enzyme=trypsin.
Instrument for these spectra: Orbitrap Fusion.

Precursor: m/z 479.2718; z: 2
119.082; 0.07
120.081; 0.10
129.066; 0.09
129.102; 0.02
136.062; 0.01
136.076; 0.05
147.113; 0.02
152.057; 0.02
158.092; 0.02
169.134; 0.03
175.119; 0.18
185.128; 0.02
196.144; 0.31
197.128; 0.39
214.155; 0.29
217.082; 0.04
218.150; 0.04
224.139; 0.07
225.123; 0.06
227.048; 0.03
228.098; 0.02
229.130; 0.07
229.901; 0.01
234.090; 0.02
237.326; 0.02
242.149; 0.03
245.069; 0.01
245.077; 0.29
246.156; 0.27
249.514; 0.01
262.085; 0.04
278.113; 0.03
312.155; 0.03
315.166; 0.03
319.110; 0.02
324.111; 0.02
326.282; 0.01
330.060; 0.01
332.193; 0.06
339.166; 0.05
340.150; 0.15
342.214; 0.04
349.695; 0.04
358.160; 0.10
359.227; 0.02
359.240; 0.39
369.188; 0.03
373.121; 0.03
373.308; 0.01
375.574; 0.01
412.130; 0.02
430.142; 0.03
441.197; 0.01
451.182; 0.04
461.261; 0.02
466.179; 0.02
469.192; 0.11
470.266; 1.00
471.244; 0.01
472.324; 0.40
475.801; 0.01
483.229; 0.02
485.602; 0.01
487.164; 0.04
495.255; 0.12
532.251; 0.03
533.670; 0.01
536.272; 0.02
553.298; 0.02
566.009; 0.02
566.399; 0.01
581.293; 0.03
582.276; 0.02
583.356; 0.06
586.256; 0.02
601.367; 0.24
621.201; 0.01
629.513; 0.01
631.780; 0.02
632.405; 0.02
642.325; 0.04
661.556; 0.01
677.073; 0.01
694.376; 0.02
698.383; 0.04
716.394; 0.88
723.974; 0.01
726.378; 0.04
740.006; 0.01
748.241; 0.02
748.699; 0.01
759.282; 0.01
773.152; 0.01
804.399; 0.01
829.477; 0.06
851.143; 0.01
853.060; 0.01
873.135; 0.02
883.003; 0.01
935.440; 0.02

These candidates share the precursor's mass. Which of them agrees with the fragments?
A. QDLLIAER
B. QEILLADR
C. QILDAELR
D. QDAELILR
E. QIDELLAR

QIDELLAR, candidate E. b and y ions matched to peaks: 5 for A, 2 for B, 5 for C, 2 for D and 8 for E.

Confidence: 99%
Matched peaks: 175.119 is y1, 246.156 is y2, 359.240 is y3, 472.324 is y4, 601.367 is y5, 716.394 is y6, 829.477 is y7, 242.149 is b2, 158.092 is y1-NH3, 229.130 is y2-NH3, 342.214 is y3-NH3, 583.356 is y5-H2O, 698.383 is y6-H2O, 349.695 is y6-H2O^2, 224.139 is b2-H2O, 225.123 is b2-NH3, 339.166 is b3-H2O, 340.150 is b3-NH3, 469.192 is b4-NH3, 581.293 is b5-H2O, 582.276 is b5-NH3, 694.376 is b6-H2O, 214.155 is a2, 470.266 is p-H2O^2, 185.128 is int LA, 217.082 is int DE-CO, 245.077 is int DE, 358.160 is int IDE, 471.244 is int IDEL